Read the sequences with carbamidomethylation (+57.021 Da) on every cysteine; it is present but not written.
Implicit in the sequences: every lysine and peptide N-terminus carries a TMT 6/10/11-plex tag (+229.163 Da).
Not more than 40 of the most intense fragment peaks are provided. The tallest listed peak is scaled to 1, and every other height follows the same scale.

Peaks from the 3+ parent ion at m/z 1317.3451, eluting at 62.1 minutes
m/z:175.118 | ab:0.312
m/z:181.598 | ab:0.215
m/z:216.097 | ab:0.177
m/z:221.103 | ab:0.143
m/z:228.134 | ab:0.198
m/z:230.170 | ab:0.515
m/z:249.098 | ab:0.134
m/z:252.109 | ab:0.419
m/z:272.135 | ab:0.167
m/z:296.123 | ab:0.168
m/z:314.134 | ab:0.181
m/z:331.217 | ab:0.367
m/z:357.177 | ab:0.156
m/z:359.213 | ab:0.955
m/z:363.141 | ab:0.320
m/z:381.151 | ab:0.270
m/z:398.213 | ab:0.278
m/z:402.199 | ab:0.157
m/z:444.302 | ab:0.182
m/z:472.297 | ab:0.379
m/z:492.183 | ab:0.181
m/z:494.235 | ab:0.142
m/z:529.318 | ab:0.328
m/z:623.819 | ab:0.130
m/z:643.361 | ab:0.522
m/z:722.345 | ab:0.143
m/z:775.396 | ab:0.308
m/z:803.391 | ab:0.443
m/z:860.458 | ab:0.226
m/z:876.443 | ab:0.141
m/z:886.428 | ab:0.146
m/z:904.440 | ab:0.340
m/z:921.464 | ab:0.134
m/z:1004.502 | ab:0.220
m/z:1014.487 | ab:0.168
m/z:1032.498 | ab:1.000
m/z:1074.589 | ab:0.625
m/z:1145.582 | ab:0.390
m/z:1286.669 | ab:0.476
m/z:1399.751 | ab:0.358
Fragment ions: y1 +R = 175.12, y8 = 860.46, y10 +TI = 1074.59, y12 +PD = 1286.67, y13 +L = 1399.75, b1 +E = 359.21, b2 +I = 472.30, b3 +G = 529.32, b4 +N = 643.36, b5 +C = 803.39, b6 +T = 904.44, b7 +Q = 1032.50, b8 +I = 1145.58, y2-NH3 = 272.14, b6-H2O = 886.43, b7-H2O = 1014.49, a1 = 331.22, a2 = 444.30, a5 = 775.40, a6 = 876.44, a7 = 1004.50, int. TN = 216.10, int. NL = 228.13, int. HN = 252.11, int. PDT-H2O = 296.12, int. PDT = 314.13, int. DLQ = 357.18, int. HNE-H2O = 363.14, int. HNE = 381.15, int. NLSS = 402.20, int. DLQH = 494.24, cleaved tag = 230.17
Sequence: EIGNCTQITNLDLQHNELLDLPDTIGNLSSLNR
Estimated confidence: strong, 90%
Theoretical neutral mass: 3949.0054 Da; Precursor mass error: +2.0 ppm; Share of listed intensity explained: 89%; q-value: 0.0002; Neutral mass: 3949.013 Da; Order not shown by the fragments: T9-D20, P22-D23, T24-I25, G26-N32

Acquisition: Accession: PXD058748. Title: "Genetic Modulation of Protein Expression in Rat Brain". The sample was prepared from Rattus norvegicus. Sample conditions: material: whole brain. Protease: trypsin. Acquisition details: instrument Orbitrap Fusion, fragmentation HCD.